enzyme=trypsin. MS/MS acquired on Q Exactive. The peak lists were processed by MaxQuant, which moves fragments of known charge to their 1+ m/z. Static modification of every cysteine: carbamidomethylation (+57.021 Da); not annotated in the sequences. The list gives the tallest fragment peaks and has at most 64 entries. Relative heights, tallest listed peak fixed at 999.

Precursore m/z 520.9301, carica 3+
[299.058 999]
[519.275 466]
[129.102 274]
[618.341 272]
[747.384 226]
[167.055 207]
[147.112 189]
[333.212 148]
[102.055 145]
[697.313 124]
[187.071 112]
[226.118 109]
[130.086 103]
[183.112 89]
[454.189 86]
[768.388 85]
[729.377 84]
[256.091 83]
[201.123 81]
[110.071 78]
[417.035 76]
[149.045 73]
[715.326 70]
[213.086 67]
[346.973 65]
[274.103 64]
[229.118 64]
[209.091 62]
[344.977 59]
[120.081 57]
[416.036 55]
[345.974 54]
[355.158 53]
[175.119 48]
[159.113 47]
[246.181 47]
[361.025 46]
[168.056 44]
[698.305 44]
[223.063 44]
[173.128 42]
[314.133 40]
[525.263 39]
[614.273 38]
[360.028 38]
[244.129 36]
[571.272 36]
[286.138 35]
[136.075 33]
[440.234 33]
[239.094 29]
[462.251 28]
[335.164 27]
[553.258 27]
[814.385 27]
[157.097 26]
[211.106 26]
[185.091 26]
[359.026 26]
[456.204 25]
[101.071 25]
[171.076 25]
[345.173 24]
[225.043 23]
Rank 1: DKPDTGTVEVGESVK
ID confidence: 99%
Close rivals: n/a
Molecular formula: C65H109N17O27
Error: +0.4 ppm
Matched intensity: 46%
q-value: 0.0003
Stretches of unproven order: D1-K2, P3-D4, T5-G6
Peak annotations: Imm-E 102.055, y(1)-H2O 129.102, y(1)-NH3 130.086, y(1) 147.112, b(2)-H2O 226.118, b(2) 244.129, y(2) 246.181, int(DTG-H2O) 256.091, int(DTG) 274.103, int(EVG) 286.138, int(PDT) 314.133, y(3) 333.212, b(4) 456.204, y(4) 462.251, y(5) 519.275, int(PDTGTV) 571.272, b(6) 614.273, y(6) 618.341, b(7)-H2O 697.313, b(7)-NH3 698.305, b(7) 715.326, y(7)-H2O 729.377, y(7) 747.384, b(8) 814.385